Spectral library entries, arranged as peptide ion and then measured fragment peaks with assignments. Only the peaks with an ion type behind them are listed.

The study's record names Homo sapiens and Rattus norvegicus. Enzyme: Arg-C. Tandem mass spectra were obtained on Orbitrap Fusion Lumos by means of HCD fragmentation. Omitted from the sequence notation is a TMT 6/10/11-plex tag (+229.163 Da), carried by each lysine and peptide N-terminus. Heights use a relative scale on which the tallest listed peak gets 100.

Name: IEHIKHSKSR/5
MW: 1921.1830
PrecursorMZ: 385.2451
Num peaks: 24
110.07 96 imm H
175.12 10 y1
230.17 100 intact tag
249.10 3 internal EH-18
267.11 3 internal EH
305.18 14 b3^2
315.26 23 a1
343.26 33 b1
353.73 13 y4^2
360.57 4 b5^3
381.85 3 prec-17^5
400.93 49 y6^3
413.25 3 y5-18^2
413.75 4 y5-17^2
422.26 28 y5^2
438.62 30 y7^3
444.31 18 a2
445.30 8 internal SK
472.30 85 b2
484.31 7 y8^3
527.32 4 y9^3
540.35 4 b5^2
581.36 16 a3
609.36 36 b3
Est. probability: 0.99